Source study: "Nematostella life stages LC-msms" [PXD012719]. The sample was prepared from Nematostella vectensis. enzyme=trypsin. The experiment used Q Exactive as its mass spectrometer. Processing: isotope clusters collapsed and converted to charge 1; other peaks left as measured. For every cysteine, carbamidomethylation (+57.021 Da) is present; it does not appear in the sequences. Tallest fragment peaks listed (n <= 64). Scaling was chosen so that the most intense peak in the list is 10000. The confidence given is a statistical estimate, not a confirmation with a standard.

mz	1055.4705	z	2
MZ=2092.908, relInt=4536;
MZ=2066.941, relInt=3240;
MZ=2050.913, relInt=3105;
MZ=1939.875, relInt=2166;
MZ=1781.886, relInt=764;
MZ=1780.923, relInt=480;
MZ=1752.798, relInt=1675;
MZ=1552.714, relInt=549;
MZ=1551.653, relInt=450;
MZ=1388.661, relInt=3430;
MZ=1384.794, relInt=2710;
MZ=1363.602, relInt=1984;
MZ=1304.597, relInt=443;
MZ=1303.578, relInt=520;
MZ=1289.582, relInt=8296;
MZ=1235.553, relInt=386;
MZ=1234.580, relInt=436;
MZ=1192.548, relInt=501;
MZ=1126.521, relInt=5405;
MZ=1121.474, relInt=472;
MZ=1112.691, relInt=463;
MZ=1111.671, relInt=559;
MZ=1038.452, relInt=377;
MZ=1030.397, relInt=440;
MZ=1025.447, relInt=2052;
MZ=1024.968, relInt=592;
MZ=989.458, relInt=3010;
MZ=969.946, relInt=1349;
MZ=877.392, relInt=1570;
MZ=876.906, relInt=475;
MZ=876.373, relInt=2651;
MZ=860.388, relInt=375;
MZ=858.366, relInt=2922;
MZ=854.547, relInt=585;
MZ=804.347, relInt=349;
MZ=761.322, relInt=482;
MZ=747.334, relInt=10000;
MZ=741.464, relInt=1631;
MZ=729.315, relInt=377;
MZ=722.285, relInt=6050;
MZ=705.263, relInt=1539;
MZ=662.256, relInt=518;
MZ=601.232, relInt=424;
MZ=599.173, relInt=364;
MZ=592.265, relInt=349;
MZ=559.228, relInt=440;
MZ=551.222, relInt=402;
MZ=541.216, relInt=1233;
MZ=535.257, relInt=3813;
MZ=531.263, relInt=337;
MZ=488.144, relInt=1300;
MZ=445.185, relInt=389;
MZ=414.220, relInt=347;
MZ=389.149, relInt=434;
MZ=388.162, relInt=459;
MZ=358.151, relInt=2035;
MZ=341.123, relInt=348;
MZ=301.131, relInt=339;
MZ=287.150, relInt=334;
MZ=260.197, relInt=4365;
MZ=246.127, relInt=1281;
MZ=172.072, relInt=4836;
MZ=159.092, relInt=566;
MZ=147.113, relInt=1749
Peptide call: (carb)-QWSNYVYHIEPDCDLK (prob. 90%)
Chemical formula: C94H132N24O30S
Theoretical neutral mass: 2108.9262 Da
Share of listed intensity explained: 69%
Backbone bonds with an ion: 13 of 15
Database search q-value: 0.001
Source protein: Uncharacterized protein (NEMVEDRAFT_v1g243529, A7S8B2)
Protein's organism: Nematostella vectensis
Precursor neutral mass: 2108.926 Da
Order taken from the database: P11-D12, C13-D14
Annotation: y1 = 147.113 | imm. W = 159.092 | b1 = 172.072 | y2 = 260.197 | int YH = 301.131 | b2-NH3 = 341.123 | b2 = 358.151 | int WSN = 388.162 | int CDL = 389.149 | b3 = 445.185 | int PDCD = 488.144 | y4 = 535.257 | b4-H2O = 541.216 | int WSNY = 551.222 | b4 = 559.228 | int PDCDL = 601.232 | b5-NH3 = 705.263 | b5 = 722.285 | y6-H2O = 729.315 | y6 = 747.334 | b6-NH3 = 804.347 | y7-H2O = 858.366 | y7 = 876.373 | y14(2+) = 876.906 | y15(2+) = 969.946 | y8 = 989.458 | b8 = 1121.474 | y9 = 1126.521 | b9 = 1234.580 | y10 = 1289.582 | b10 = 1363.602 | y11 = 1388.661 | y14 = 1752.798